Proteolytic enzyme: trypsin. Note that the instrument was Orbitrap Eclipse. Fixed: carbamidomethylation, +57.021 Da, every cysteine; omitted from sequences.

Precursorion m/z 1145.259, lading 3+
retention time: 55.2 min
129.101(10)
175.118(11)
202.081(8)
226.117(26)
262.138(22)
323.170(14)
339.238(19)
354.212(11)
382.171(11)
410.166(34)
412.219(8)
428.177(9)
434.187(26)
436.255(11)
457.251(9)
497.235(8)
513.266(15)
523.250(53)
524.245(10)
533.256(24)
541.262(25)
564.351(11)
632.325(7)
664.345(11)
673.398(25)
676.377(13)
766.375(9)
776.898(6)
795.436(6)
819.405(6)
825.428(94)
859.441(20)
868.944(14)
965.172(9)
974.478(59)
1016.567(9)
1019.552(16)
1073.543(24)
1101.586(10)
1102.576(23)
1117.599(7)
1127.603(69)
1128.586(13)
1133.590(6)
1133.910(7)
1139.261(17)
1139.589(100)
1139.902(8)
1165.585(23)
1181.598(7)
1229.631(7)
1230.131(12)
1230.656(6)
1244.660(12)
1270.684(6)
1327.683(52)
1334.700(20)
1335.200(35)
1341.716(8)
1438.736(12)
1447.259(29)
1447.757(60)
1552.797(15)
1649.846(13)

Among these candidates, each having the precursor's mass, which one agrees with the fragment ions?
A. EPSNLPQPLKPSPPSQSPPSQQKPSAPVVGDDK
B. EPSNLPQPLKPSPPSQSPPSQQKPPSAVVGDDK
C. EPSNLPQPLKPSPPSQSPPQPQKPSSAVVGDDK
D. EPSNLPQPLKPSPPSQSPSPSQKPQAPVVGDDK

Option C.

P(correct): 99%
Identified fragments: 262.138 y_2, 434.187 y_4, 533.256 y_5, 632.325 y_6, 974.478 y_10, 1102.576 y_11, 1327.683 y_13, 664.345 y_13^2+, 1552.797 y_15, 776.898 y_15^2+, 1649.846 y_16, 825.428 y_16^2+, 868.944 y_17^2+, 1073.543 y_21^2+, 1165.585 y_23^2+, 1229.631 y_24^2+, 1334.700 y_26^2+, 1447.259 y_28^2+, 428.177 b_4, 541.262 b_5, 766.375 b_7, 129.101 y_1-H2O, 410.166 b_4-H2O, 523.250 b_5-H2O, 1270.684 b_12-H2O, 513.266 a_5, 1139.261 prec-H2O^3+, 1139.589 prec-NH3^3+, 202.081 int. SN, 226.117 int. PQ, 323.170 int. PQP, 339.238 int. PLK, 354.212 int. PQK, 412.219 int. PSNL, 436.255 int. LPQP, 497.235 int. PPSQS, 564.351 int. PQPLK, 676.377 int. PPQPQK, 1230.131 y_24^2+ isotope, 1335.200 y_26^2+ isotope, 1447.757 y_28^2+ isotope